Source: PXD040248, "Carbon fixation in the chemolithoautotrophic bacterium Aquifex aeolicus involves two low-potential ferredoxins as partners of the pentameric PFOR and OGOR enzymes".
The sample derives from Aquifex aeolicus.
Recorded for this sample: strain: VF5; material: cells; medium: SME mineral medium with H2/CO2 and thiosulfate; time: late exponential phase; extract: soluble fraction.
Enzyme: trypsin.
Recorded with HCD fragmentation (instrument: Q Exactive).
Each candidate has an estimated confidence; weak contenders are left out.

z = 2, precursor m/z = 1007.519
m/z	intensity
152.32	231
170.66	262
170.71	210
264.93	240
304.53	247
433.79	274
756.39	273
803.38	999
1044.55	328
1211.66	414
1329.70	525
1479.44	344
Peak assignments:
ion	m/z
y7	803.38
y9 +KI	1044.55
y12 +ADV	1329.70
b7	756.39
b11	1211.66
Best hit: DVTQQIADVKIPSDEEVK
Match confidence: possible